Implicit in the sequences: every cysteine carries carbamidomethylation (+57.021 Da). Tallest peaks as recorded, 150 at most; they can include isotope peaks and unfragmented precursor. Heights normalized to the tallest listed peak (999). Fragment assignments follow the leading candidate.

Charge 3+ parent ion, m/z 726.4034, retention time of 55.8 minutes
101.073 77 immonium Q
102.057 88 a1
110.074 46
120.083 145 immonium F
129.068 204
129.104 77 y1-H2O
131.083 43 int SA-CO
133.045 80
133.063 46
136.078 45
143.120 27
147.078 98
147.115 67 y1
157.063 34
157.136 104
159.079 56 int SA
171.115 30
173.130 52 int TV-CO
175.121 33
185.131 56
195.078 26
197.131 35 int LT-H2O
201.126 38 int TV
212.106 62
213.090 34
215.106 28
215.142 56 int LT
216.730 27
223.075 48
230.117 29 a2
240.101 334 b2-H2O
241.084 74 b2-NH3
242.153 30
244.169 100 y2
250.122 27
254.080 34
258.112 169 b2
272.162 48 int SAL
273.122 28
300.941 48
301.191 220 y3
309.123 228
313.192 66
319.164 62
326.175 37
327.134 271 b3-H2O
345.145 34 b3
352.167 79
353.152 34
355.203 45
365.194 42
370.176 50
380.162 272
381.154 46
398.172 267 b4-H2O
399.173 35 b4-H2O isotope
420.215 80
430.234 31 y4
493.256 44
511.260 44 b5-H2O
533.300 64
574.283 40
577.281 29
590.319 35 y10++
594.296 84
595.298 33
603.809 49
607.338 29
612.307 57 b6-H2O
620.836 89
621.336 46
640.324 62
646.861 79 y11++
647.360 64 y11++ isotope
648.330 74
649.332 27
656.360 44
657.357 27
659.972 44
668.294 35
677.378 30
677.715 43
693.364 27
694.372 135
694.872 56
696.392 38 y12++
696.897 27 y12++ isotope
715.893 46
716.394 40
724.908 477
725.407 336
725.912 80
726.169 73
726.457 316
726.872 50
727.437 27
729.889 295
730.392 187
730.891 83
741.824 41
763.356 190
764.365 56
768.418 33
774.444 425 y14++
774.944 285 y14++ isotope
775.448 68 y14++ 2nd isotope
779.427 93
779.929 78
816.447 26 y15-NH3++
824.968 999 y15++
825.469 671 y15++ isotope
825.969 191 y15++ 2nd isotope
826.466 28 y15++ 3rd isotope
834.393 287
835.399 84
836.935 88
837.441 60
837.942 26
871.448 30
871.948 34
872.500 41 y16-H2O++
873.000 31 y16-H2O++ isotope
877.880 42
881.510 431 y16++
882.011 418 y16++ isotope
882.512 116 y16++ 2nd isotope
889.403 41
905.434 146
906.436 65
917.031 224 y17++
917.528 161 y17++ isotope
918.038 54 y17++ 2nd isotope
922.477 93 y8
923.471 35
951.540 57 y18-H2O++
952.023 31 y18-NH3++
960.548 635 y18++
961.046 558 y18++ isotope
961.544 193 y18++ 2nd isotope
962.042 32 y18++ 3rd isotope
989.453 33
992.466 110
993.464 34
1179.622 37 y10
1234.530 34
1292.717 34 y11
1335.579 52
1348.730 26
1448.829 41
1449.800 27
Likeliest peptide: EQSALTVGVITRPFTFEGPK [99%]
Modifications: none
Theoretical neutral mass: 2176.1528 Da
Precursor error: +16.3 ppm
Bond coverage: 13 of 19
Residues whose order the peaks leave open: E1-Q2, V7-G8, T11-R12, P13-F16
Apparently also in the isolation window: AIQLSNAFTDTEWEHFDR, charge 3, m/z 727.34; its peaks: y1 = 175.121, b2 = 185.131, b3 = 313.192, y4 = 574.283, y6 = 889.403, y9 = 1234.530, y10 = 1335.579

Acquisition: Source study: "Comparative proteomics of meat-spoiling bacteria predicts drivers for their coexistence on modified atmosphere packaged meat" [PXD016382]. Conditions of this sample: material: bacterial cells; medium: meat simulation medium; time: exponential growth phase. Peptides were generated by digestion with trypsin. Fragment spectra were generated by HCD and measured on Q Exactive HF-X.